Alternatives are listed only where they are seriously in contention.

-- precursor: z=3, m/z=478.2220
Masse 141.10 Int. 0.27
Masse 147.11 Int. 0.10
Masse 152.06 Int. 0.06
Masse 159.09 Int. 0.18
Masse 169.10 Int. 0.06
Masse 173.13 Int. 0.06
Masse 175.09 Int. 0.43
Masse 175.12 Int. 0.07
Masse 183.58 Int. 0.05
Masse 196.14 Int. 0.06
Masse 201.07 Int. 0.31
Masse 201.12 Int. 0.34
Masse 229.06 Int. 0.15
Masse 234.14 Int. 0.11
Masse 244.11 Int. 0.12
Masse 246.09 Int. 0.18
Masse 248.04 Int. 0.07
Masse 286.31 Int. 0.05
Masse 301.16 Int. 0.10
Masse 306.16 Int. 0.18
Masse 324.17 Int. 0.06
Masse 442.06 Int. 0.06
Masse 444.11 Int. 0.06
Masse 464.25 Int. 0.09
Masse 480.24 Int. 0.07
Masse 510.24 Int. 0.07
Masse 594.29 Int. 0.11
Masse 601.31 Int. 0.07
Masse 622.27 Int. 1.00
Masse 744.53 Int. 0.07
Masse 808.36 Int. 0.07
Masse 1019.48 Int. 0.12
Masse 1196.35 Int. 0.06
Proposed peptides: {"MNPATWMHMVSK": "very high, 99%"}
PTMs: none; Chemical formula: C62H97N17O16S3; Monoisotopic mass: 1431.6461 Da; Mass error: -1.4 ppm; Taxon: Caenorhabditis elegans; Neutral mass: 1431.644 Da; Residues the ladder does not order: M1-N2, P3-A4, T5-M7, M9-V10
Peak assignments:
Masse 141.10 Int. 0.27 <?>
Masse 147.11 Int. 0.10 <y1>
Masse 152.06 Int. 0.06 <?>
Masse 159.09 Int. 0.18 <imm. W>
Masse 169.10 Int. 0.06 <?>
Masse 173.13 Int. 0.06 <?>
Masse 175.09 Int. 0.43 <?>
Masse 175.12 Int. 0.07 <?>
Masse 183.58 Int. 0.05 <?>
Masse 196.14 Int. 0.06 <?>
Masse 201.07 Int. 0.31 <?>
Masse 201.12 Int. 0.34 <?>
Masse 229.06 Int. 0.15 <b2-NH3>
Masse 234.14 Int. 0.11 <y2>
Masse 244.11 Int. 0.12 <?>
Masse 246.09 Int. 0.18 <b2>
Masse 248.04 Int. 0.07 <?>
Masse 286.31 Int. 0.05 <?>
Masse 301.16 Int. 0.10 <y5++>
Masse 306.16 Int. 0.18 <?>
Masse 324.17 Int. 0.06 <?>
Masse 442.06 Int. 0.06 <?>
Masse 444.11 Int. 0.06 <?>
Masse 464.25 Int. 0.09 <y4>
Masse 480.24 Int. 0.07 <?>
Masse 510.24 Int. 0.07 <y8++>
Masse 594.29 Int. 0.11 <y10++>
Masse 601.31 Int. 0.07 <y5>
Masse 622.27 Int. 1.00 <?>
Masse 744.53 Int. 0.07 <?>
Masse 808.36 Int. 0.07 <?>
Masse 1019.48 Int. 0.12 <y8>
Masse 1196.35 Int. 0.06 <?>

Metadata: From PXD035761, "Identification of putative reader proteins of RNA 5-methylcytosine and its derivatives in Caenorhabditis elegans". In terms of species, the sample is from Caenorhabditis elegans. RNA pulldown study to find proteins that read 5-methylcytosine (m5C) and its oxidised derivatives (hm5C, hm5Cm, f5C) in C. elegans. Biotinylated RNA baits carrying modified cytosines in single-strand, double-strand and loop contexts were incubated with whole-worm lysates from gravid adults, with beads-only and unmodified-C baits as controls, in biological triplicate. The sample: material: whole worm lysate, RNA bait pulldown; time: gravid adult; medium: NGM plates with E. coli HB101. The sample was digested using trypsin. The data come from Q Exactive. Note that fragments of known charge are reported as if singly charged.